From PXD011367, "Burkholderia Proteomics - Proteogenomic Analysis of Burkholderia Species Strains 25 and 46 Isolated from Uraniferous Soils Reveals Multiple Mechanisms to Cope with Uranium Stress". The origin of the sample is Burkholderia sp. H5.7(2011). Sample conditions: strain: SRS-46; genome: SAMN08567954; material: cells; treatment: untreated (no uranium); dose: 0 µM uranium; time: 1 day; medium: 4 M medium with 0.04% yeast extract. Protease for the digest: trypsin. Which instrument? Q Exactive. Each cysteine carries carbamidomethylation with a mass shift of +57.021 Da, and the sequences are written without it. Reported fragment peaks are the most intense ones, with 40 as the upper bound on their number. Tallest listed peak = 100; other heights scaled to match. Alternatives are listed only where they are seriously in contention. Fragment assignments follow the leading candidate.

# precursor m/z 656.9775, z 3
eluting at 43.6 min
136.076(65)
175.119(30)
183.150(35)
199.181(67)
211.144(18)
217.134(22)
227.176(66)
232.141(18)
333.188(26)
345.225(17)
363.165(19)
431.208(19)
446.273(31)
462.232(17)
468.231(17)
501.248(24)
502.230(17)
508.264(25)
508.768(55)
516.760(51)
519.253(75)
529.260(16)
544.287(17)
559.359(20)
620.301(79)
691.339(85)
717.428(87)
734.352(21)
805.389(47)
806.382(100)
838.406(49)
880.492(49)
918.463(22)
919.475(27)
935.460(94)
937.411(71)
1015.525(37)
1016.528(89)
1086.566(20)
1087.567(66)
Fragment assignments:
m/z 175.119: y1 +R
m/z 232.141: y2 +G
m/z 333.188: y3 +T
m/z 462.232: y4 +E
m/z 519.253: y5 +G
m/z 620.301: y6 +T
m/z 691.339: y7 +A
m/z 838.406: y8 +F
m/z 935.460: y9 +P
m/z 468.231: y9++
m/z 516.760: y10++ +P
m/z 529.260: b4
m/z 937.411: b7 +YNM
m/z 502.230: y5-NH3
m/z 136.076: Y immonium
First choice: FMLHYNMPPFATGETGR
Confidence in the match: 0.99
Also possible: -
Modified residues: none
Elemental formula: C89H129N23O24S2
Theoretical neutral mass: 1967.9022 Da
Error: +4.3 ppm
Bonds covered: 11 of 16
Order taken from the database: F1-H4, Y5-M7
Likely also present: LIAPIAMEEGLR (2+, m/z 656.87): b2 227.176, y3 345.225, y6 734.352, y7 805.389, y9 1015.525, y10 1086.566